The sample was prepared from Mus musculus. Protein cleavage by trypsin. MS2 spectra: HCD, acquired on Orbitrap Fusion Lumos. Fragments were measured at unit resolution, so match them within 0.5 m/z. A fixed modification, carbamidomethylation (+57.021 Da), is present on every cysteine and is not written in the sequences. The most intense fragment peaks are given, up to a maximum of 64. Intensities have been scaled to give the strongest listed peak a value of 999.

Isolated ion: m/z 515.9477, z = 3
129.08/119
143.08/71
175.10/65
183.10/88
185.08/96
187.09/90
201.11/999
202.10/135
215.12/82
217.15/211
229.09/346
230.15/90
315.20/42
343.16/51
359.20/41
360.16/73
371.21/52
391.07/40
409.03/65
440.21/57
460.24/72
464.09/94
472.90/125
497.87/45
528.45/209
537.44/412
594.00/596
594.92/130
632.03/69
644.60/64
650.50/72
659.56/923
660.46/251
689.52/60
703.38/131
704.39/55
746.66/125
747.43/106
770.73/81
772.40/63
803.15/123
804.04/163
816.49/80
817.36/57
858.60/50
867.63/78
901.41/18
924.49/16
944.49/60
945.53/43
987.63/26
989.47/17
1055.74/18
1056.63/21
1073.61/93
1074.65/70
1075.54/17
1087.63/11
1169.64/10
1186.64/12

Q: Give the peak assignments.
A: 175.10: y1 | 201.11: a2 | 229.09: b2 | 359.20: y3 | 360.16: b3 | 409.03: y7++ | 440.21: y11+++ | 460.24: y4 | 464.09: y8-H2O++ or y8-NH3++ | 472.90: y8++ | 528.45: y9-H2O++ | 537.44: y9++ | 594.00: y10++ | 659.56: y11++ | 703.38: y6 | 704.39: y6 M+1 | 816.49: y7 | 944.49: y8 | 945.53: y8 M+1 | 1056.63: y9-NH3 | 1073.61: y9 | 1074.65: y9 M+1 | 1186.64: y10

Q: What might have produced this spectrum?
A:
1. DLMIEQLDKTLAR | secure

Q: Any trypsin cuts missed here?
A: Count: 1. Location: after K9.

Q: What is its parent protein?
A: Centrobin (Cntrob, Q8CB62), residues 224 to 236.

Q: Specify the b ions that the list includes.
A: b2 and b3.